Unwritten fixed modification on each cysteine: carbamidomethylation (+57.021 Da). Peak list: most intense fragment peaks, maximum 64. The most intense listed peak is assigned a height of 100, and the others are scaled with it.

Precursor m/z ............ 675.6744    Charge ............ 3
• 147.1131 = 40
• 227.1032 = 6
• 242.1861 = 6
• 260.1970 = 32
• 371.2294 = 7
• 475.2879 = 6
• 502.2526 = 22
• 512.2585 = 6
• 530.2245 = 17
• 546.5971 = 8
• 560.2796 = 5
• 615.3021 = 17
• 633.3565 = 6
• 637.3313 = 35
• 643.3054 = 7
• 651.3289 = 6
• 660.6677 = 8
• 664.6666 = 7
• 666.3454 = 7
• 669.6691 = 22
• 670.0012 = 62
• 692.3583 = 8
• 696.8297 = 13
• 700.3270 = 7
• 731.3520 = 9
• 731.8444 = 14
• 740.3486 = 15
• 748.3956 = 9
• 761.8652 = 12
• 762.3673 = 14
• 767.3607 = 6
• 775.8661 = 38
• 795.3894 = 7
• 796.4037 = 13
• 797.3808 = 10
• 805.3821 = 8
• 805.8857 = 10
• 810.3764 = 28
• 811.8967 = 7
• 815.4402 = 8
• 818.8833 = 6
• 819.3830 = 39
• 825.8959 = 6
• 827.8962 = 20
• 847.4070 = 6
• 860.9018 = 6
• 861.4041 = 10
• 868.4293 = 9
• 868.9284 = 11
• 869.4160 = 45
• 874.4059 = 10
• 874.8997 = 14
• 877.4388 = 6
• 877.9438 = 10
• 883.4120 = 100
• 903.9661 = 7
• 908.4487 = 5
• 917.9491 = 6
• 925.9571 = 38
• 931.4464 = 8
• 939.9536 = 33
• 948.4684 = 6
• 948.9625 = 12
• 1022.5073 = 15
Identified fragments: 147.1131 is y1, 227.1032 is PE internal, 242.1861 is y2-H2O, 260.1970 is y2, 371.2294 is y3-NH3, 475.2879 is y4, 502.2526 is b8^2, 530.2245 is b4, 615.3021 is b10^2, 633.3565 is y6, 637.3313 is y16^3, 643.3054 is b5, 669.6691 is precursor-H2O^3, 670.0012 is precursor-NH3^3, 696.8297 is b11^2, 700.3270 is b6, 740.3486 is b12^2, 748.3956 is y13^2, 767.3607 is b13-NH3^2, 775.8661 is b13^2, 810.3764 is b14-H2O^2, 819.3830 is b14^2, 868.4293 is y15-H2O^2, 868.9284 is y15-NH3^2, 874.4059 is b15-H2O^2, 874.8997 is b15-NH3^2, 877.4388 is y15^2, 877.9438 is y15^2 13C, 883.4120 is b15^2, 931.4464 is b16-NH3^2, 939.9536 is b16^2, 1022.5073 is y9
Match: N(deam)REELGFRPEYSASQLK
Chance of being right: 99%
Elemental formula: C88H137N25O30; Theoretical neutral mass: 2023.9963 Da; Mass error: +2.5 ppm; Bonds covered: 13 of 16; From protein: Poly [ADP-ribose] polymerase 1 (PARP1, P09874); Location: 166-182; Species: Homo sapiens; Precursor neutral mass: 2024.001 Da; Order not shown by the fragments: F7-R8, P9-E10

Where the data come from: In terms of species, the sample is from Homo sapiens. Experimental condition: treatment: SP1 motif DNA; method: label-free; digestion: trypsin and LysC. Protein cleavage by trypsin. Fragmentation was carried out by HCD.